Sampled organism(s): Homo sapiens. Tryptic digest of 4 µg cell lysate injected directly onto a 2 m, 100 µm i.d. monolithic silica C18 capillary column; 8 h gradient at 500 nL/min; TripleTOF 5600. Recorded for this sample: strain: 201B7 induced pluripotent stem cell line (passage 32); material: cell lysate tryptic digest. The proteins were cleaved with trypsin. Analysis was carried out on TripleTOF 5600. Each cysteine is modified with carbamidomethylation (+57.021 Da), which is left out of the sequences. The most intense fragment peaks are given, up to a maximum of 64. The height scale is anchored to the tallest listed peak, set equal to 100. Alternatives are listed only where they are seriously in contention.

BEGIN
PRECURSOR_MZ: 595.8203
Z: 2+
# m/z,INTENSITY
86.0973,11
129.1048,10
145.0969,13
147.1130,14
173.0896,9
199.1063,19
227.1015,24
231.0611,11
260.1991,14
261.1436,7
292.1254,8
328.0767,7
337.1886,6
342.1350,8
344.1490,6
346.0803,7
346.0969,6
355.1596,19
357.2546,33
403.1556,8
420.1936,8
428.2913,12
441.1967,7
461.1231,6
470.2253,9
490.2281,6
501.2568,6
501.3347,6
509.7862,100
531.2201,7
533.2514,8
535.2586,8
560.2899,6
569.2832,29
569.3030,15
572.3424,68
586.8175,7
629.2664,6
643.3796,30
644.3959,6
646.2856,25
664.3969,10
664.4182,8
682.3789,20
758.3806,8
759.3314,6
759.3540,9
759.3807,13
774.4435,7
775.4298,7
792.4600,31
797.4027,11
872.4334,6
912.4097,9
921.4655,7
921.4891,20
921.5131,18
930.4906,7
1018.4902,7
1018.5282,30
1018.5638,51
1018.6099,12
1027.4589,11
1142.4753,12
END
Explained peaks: 147.1130 [y1+ +K]; 260.1991 [y2+ +L]; 501.3347 [y4+ +QI]; 664.3969 [y5+ +Y]; 792.4600 [y6+ +Q]; 921.5131 [y7+ +E]; 1018.5638 [y8+ +P]; 509.7862 [y8++]; 173.0896 [b2+ +AT]; 775.4298 [y6-NH3+]; 145.0969 [a2+]; 586.8175 [precursor-H2O++]; 355.1596 [int PEQ]; 646.2856 [int PEQYQ]; 86.0973 [L/I immonium]
Suggested sequence: ATPEQYQILK
Assignment confidence: 99%
Modifications: none
Formula: C54H87N13O17
Theoretical neutral mass: 1189.6343 Da
Bonds covered: 7 of 9
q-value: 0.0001
Organism: Homo sapiens
Measured neutral mass: 1189.626 Da
Residues whose order the peaks leave open: A1-T2, Q7-I8